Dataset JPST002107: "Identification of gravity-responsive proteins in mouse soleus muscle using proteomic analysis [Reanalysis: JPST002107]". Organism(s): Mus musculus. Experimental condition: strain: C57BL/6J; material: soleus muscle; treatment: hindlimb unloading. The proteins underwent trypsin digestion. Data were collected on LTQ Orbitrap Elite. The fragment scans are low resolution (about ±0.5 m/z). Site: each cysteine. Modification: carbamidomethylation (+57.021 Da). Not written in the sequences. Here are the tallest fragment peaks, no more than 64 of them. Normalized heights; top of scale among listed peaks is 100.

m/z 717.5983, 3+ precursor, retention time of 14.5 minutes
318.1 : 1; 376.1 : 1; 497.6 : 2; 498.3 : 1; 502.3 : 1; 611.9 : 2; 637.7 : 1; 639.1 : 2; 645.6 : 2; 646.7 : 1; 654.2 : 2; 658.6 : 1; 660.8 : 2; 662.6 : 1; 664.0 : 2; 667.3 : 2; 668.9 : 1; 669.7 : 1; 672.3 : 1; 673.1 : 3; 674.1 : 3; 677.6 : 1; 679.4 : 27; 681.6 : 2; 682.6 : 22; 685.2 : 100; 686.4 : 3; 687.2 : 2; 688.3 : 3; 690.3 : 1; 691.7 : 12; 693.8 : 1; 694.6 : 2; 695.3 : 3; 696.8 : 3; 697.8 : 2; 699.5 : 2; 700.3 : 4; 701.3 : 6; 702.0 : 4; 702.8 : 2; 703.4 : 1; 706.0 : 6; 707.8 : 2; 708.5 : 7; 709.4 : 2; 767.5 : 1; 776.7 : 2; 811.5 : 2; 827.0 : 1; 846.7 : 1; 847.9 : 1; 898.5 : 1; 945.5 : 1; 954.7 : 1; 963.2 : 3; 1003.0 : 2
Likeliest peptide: KEEDEDES[Phospho]DEDDHHVSR 0.95
Modifications: phosphorylation on S8
Calculated monoisotopic mass: 2149.7709 Da
Intensity explained: 40%
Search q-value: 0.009
Source protein: Histidine-rich calcium-binding protein (Hrc, Q9WVE4)
Residues: 317-333
Organism: Mus musculus
Measured neutral mass: 2149.773 Da
Residues the ladder does not order: K1-D11, D12-R17
Annotated peaks:
- 685.2: p-H3PO4^3+
- 701.3: b11^2+
- 963.2: y16-H3PO4^2+